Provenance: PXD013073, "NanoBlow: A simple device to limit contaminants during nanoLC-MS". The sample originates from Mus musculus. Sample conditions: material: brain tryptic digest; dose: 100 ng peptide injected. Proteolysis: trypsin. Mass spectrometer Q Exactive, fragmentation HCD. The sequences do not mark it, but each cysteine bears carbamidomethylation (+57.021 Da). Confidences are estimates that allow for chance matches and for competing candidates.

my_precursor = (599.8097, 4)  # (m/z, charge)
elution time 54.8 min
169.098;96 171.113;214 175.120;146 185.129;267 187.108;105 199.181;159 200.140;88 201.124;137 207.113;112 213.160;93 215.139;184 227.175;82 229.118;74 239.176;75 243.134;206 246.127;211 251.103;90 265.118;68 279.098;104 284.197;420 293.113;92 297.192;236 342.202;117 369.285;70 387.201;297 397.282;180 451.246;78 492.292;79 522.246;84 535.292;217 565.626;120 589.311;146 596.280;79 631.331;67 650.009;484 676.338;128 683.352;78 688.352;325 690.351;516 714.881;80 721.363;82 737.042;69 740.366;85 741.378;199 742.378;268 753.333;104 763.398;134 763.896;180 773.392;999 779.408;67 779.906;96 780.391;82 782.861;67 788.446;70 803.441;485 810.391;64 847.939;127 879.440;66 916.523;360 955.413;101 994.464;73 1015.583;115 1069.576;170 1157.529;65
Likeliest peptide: GLYDGPVHEVM(ox)LPAKPGSGTQAR
Estimated probability: 98%
Elemental formula: C104H166N30O33S; Precursor error: +5.9 ppm; Explained intensity: 38%; Backbone bonds with an ion: 11 of 22; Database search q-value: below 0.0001; Protein: Dihydropyrimidinase-related protein 4 (Dpysl4, O35098); Species: Mus musculus
Fragment assignments:
171.113: b2
175.120: y1
297.192: internal PAK
387.201: y8++
451.246: y9++
535.292: y11++
565.626: y16+++
650.009: y19+++
676.338: y7
688.352: y20+++
714.881: y14++
741.378: b22+++
773.392: y8
779.408: y15++
779.906: y15++ isotope
847.939: y16++
1069.576: y11